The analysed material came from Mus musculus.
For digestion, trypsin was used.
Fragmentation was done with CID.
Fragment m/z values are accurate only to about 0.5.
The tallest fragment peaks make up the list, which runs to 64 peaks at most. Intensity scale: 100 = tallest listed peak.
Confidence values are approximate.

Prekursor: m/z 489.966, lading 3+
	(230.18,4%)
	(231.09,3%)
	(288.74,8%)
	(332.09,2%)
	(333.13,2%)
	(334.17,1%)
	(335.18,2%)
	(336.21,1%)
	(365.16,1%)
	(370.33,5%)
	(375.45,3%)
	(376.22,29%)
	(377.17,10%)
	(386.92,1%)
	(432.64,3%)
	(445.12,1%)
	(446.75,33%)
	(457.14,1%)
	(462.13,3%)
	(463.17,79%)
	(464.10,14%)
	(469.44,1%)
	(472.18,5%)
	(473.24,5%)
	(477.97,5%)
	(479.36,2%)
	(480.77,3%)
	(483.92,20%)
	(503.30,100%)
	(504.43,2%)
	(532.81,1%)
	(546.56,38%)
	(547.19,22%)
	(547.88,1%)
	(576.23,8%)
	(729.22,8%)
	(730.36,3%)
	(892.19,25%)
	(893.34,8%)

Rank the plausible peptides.
[TMT6plex]-VLTGEYISK[TMT6plex]
Confidence: 0.98
Other candidates: none close

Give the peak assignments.
503.30 → b7^2
463.17 → y2
546.56 → b8^2
446.75 → b6^2
376.22 → y1
892.19 → b6
483.92 → precursor-H2O^3
464.10 → y2 isotope
377.17 → y1 isotope
288.74 → y3^2
893.34 → b6 isotope
576.23 → y3
729.22 → b5
370.33 → y4^2
730.36 → b5 isotope

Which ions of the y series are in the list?
y1, y2, y3 and y4.

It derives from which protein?
Actin-binding LIM protein 1 (Ablim1, Q8K4G5), residues 259 to 267 (not unique: other genes encoding it, 1).

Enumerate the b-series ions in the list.
b5, b6, b7 and b8.

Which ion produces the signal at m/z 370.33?
Peak at m/z 370.33, assigned y4^2: the last 4 residues (YISK), charge 2+.